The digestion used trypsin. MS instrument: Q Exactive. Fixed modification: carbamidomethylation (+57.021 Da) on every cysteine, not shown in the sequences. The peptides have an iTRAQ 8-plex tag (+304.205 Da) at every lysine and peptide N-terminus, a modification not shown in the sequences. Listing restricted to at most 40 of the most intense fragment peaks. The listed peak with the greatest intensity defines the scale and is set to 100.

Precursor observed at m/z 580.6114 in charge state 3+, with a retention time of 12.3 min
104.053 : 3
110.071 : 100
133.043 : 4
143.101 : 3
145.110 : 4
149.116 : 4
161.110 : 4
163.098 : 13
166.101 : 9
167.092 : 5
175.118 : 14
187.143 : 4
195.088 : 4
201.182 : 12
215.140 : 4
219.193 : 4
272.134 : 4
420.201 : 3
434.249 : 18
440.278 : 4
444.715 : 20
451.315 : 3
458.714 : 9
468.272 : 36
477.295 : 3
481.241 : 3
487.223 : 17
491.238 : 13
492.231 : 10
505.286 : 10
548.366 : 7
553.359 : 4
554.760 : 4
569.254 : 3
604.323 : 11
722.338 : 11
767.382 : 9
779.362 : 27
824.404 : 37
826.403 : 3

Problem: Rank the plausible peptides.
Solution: EACGGHGYLAMNR, 99%

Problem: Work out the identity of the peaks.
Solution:
175.118 → y1+
420.201 → y3+
491.238 → y4+
604.323 → y5+
767.382 → y6+
824.404 → y7+
481.241 → y8++
434.249 → b1+
505.286 → b2+
722.338 → b4+
779.362 → b5+
458.714 → b6++
487.223 → b7++
272.134 → y2-NH3+
477.295 → a2+
167.092 → internal GH-CO
195.088 → internal GH
104.053 → imm M
110.071 → imm H
133.043 → imm C(cam)